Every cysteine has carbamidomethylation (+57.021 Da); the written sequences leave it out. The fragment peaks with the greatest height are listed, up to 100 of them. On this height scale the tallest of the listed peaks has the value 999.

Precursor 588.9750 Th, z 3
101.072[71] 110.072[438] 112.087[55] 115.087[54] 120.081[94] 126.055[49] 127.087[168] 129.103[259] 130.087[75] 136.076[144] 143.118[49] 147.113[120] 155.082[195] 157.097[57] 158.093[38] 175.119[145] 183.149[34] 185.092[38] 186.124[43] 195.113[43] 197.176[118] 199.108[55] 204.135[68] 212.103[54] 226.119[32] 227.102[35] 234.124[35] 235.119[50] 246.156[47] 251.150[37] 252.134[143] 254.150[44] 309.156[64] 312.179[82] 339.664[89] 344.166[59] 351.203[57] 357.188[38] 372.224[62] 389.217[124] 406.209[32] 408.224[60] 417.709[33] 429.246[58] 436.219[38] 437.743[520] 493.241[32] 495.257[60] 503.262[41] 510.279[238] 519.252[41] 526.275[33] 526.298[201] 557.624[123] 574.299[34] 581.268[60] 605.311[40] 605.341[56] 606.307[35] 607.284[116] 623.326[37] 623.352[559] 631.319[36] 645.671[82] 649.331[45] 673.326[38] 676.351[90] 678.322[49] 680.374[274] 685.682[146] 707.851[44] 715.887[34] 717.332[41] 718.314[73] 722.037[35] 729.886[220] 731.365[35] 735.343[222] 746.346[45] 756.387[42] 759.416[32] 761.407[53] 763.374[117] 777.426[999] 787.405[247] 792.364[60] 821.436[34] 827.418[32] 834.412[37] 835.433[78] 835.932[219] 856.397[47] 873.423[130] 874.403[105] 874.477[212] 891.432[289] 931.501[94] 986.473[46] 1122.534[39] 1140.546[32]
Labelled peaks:
- 147.113: y1
- 204.135: y2
- 372.224: y4
- 429.246: y5
- 526.298: y6
- 623.352: y7
- 312.179: y7²⁺
- 680.374: y8
- 777.426: y9
- 389.217: y9²⁺
- 874.477: y10
- 437.743: y10²⁺
- 931.501: y11
- 707.851: y17²⁺
- 756.387: y18²⁺
- 157.097: b2
- 254.150: b3
- 351.203: b4
- 408.224: b5
- 649.331: b8
- 763.374: b9
- 834.412: b10
- 891.432: b11
- 130.087: y1-NH3
- 186.124: y2-H2O
- 574.299: b7-H2O
- 631.319: b8-H2O
- 746.346: b9-NH3
- 873.423: b11-H2O
- 874.403: b11-NH3
- 129.103: a2
- 127.087: internal GP-CO
- 155.082: internal GP
- 185.092: internal PS
- 195.113: internal PP
- 226.119: internal AGP
- 252.134: internal GPP
- 309.156: internal GPPG
- 406.209: internal PGPPG
- 436.219: internal PPGPS
- 493.241: internal PPGPSG
- 503.262: internal PPGPPG
Candidate: VGPPGPSGNAGPPGPPGPAGK
Confidence: confident, 99%
Other contenders: none found
Calculated monoisotopic mass: 1763.8955 Da; Matched intensity: 55%; Cleavages seen: 16 of 20; Organism: Homo sapiens; Precursor neutral mass: 1763.903 Da

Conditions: The sample was obtained from Homo sapiens. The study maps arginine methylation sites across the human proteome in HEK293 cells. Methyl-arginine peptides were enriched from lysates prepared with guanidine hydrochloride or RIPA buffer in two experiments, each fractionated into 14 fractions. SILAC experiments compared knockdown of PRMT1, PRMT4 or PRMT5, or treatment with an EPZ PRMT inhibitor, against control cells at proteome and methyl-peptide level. Sample details: strain: HEK293; material: cells; fraction: 04. Digest: trypsin. These are HCD spectra.